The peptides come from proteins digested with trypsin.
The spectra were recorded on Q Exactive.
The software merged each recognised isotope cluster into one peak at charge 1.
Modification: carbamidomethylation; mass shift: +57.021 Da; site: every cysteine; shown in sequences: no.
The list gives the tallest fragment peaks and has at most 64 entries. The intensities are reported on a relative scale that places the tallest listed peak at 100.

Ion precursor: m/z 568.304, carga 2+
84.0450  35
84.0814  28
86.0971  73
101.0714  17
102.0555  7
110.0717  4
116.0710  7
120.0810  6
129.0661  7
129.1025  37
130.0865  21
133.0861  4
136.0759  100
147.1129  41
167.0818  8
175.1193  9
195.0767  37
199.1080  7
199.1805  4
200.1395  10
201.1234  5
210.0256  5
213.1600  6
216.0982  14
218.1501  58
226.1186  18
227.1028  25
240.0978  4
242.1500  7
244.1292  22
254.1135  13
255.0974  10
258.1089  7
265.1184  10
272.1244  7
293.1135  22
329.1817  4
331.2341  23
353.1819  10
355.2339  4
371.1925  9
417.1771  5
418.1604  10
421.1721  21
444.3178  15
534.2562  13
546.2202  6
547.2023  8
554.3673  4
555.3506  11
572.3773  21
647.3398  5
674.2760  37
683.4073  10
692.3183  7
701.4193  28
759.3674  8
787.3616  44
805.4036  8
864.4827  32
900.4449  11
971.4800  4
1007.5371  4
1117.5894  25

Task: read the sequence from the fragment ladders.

Precursor neutral mass is 1134.593 Da (m/z 568.304, charge state 2+).

y ladder, read from the C-terminal end, beginning with water plus a proton (19.018):
y1 147.1129: +128.0951 = K
y2 218.1501: +71.0372 = A
y3 331.2341: +113.0840 = L/I
y4 444.3178: +113.0837 = L/I
y5 572.3773: +128.0595 = Q
y6 701.4193: +129.0420 = E
y7 864.4827: +163.0634 = Y
y8 1007.5371: +143.0544 = E(+14.02)
Between the last y ion and the whole peptide (MH+): 128.06 = Q

So the match is QE(me)YEQLIAK, and its mass works out to 1134.592 Da. The steps do not tell L from I, so the letters chosen there are not shown by the ladders.

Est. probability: 90%
What each peak is: immonium E-H2O (84.0450), immonium K-NH3 (84.0814), immonium L/I (86.0971), a1 (101.0714), immonium E (102.0555), y1-H2O (129.1025), y1-NH3 (130.0865), immonium Y (136.0759), y1 (147.1129), y2-H2O (200.1395), y2-NH3 (201.1234), y2 (218.1501), internal EQ-H2O (240.0978), internal QL (242.1500), a2 (244.1292), b2-H2O (254.1135), b2-NH3 (255.0974), internal EQ (258.1089), internal YE-CO (265.1184), b2 (272.1244), internal YE (293.1135), y3 (331.2341), internal EQL-H2O (353.1819), internal QLI (355.2339), internal EQL (371.1925), b3-H2O (417.1771), b3-NH3 (418.1604), internal YEQ (421.1721), y4 (444.3178), internal YEQL (534.2562), b4-H2O (546.2202), b4-NH3 (547.2023), y5-NH3 (555.3506), y5 (572.3773), b5-H2O (674.2760), y6-H2O (683.4073), y6 (701.4193), b6-H2O (787.3616), y7 (864.4827), b7-H2O (900.4449), b8-H2O (971.4800), y8 (1007.5371)